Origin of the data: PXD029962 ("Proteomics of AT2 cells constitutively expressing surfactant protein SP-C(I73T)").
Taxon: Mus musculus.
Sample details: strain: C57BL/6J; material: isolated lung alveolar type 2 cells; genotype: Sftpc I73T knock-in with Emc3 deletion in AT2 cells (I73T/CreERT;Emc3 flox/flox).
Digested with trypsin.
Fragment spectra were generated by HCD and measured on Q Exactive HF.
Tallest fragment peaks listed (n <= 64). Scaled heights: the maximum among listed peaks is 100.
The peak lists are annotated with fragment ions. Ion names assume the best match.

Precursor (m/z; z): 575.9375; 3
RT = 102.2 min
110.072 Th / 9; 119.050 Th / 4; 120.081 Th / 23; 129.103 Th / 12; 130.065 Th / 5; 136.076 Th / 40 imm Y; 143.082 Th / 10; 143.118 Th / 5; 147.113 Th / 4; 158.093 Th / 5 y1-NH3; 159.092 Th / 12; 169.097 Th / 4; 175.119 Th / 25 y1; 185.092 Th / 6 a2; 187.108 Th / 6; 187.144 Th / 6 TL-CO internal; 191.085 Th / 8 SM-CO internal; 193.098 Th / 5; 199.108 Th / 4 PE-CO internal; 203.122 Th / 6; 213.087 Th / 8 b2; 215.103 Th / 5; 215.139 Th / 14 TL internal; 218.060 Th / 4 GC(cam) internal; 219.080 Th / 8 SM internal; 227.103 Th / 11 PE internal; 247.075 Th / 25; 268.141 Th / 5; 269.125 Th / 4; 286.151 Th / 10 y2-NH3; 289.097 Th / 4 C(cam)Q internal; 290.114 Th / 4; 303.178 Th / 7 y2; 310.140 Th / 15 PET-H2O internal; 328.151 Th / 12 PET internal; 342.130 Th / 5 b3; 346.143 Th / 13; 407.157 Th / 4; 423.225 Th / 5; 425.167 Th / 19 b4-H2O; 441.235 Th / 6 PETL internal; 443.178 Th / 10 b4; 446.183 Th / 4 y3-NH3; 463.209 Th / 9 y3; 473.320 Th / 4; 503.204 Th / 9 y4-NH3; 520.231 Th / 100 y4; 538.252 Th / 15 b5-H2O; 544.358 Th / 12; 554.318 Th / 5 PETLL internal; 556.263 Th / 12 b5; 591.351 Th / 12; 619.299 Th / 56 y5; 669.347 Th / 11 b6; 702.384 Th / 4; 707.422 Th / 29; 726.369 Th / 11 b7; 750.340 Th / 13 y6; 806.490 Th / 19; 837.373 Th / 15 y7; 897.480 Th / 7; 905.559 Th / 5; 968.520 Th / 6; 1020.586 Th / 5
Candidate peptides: {"DPETLLGYSMVGC(cam)QR": 0.99}
Modifications: carbamidomethylation on C13
Monoisotopic mass: 1724.7862 Da
Cleavages seen: 13 of 14
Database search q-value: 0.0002
From protein: Fatty acid synthase (Fasn, P19096)
Taxon: Mus musculus
Observed mass: 1724.791 Da